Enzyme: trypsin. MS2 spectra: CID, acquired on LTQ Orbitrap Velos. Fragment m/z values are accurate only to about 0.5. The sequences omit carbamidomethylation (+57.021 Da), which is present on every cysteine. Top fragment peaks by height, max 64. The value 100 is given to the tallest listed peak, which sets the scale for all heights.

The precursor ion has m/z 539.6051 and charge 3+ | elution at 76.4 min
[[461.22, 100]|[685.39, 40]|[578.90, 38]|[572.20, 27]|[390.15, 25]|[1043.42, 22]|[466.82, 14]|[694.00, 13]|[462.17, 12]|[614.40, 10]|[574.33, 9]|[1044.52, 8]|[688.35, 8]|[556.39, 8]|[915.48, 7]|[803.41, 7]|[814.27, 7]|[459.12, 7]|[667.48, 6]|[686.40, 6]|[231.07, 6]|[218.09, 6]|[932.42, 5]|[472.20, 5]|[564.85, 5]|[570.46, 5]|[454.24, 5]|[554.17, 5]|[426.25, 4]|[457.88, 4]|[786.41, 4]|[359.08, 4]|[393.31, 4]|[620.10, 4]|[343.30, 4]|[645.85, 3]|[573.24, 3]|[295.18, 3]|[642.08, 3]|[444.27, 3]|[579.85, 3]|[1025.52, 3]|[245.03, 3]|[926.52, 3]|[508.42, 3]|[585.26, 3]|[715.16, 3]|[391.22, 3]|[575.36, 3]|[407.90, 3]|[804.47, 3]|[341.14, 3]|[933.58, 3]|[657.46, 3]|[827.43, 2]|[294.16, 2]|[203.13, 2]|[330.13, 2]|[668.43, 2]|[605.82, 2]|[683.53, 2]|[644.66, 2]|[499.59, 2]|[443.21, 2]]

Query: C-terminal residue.
K, lysine.

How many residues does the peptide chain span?
It has 15 residues.

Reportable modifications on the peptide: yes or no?
The answer is no.

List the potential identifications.
TEVELIEDNIAGDAK (confidence 99%)

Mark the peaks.
218.09 -> y2 +AK, 390.15 -> y4 +GD, 461.22 -> y5 +A, 574.33 -> y6 +I, 688.35 -> y7 +N, 803.41 -> y8 +D, 932.42 -> y9 +E, 466.82 -> y9++, 694.00 -> y13++, 231.07 -> b2 +TE, 330.13 -> b3 +V, 459.12 -> b4 +E, 572.20 -> b5 +L, 685.39 -> b6 +I, 1043.42 -> b9 +EDN, 578.90 -> b10++ +I, 614.40 -> b11++ +A, 443.21 -> y5-H2O, 203.13 -> a2, 391.22 -> y4 isotope, 462.17 -> y5 isotope, 573.24 -> b5 isotope, 575.36 -> y6 isotope, 686.40 -> b6 isotope, 804.47 -> y8 isotope, 933.58 -> y9 isotope, 1044.52 -> b9 isotope

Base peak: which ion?
The peak at m/z 461.22 is the ion y5, which here means the last 5 residues (AGDAK), charge 1+.

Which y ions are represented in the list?
y2, y4, y5, y6, y7, y8, y9 and y13.

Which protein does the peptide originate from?
Protein p97 cilium adhesin (P97, Q601L9, Mesomycoplasma hyopneumoniae), residues 1056 to 1070.

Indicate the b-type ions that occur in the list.
b2, b3, b4, b5, b6, b9, b10 and b11.